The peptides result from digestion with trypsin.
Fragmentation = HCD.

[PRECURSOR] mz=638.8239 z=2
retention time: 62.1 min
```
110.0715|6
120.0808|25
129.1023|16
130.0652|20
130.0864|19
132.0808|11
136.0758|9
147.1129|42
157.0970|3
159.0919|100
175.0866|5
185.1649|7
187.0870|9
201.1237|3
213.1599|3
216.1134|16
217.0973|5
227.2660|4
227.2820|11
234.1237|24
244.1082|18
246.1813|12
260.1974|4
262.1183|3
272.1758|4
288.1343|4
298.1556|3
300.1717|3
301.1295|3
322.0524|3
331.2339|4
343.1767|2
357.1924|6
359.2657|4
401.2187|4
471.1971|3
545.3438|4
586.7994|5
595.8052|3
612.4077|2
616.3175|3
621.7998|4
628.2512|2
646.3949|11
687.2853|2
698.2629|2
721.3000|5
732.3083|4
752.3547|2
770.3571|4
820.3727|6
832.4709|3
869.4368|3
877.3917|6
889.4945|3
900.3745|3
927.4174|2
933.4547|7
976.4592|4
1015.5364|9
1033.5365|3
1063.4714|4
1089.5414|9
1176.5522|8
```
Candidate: NFGS(-h2o)GWTWLVK (0.40)
Measured neutral mass: 1275.633 Da
Assigned peaks:
m/z 120.08: imm(F)
m/z 129.10: y1-H2O
m/z 130.09: y1-NH3
m/z 147.11: y1
m/z 159.09: imm(W)
m/z 185.16: int(LV-CO)
m/z 213.16: int(LV)
m/z 234.12: a2
m/z 244.11: b2-H2O
m/z 246.18: y2
m/z 262.12: b2
m/z 272.18: int(WL-CO)
m/z 288.13: int(WT)
m/z 300.17: int(WL)
m/z 301.13: b3-H2O
m/z 359.27: y3
m/z 401.22: int(TWL)
m/z 545.34: y4
m/z 646.39: y5
m/z 732.31: b7
m/z 832.47: y6
m/z 889.49: y7
m/z 900.37: b8-H2O
m/z 1015.54: y9